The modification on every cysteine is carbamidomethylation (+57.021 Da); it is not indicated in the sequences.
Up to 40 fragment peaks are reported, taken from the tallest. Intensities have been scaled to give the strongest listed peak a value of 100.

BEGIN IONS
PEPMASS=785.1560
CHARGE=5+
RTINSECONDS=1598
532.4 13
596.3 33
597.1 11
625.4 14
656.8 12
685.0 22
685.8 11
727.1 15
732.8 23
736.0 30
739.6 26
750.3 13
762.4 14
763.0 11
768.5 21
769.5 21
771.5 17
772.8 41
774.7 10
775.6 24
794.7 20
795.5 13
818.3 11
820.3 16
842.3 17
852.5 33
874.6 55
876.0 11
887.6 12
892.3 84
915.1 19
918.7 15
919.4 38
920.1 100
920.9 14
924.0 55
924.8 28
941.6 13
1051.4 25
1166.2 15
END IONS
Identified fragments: 625.4 = y5, 685.0 = y12(2+), 818.3 = y22(3+), 918.7 = y25(3+), 736.0 = b13(2+), 771.5 = b14(2+), 852.5 = b23(3+), 762.4 = y20(3+) or b14-18(2+)
Interpretation: TEQASEEHEQETAAPEHEGTHPKPVLTADM[Oxidation]PHSER
Certainty: highly likely, 90%
Modified residues: oxidation on M30 | Monoisotopic mass: 3920.7508 Da | Precursor error: -1.8 ppm | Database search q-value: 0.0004 | Protein match: A-kinase anchor protein 12 (Akap12, Q9WTQ5) | Species: Mus musculus | Measured neutral mass: 3920.744 Da | Residues the ladder does not order: T1-Q10, E11-A13, P15-K23, P24-M30, P31-R35

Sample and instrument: The sample was obtained from Mus musculus. Recorded for this sample: run type: fraction series; material: brain; extract: whole proteome, in-gel tryptic digest; fraction: 2. The proteins were cleaved with trypsin. Recorded with CID fragmentation (instrument: LTQ Orbitrap). Fragment masses are of low resolution, good to about 0.5 m/z.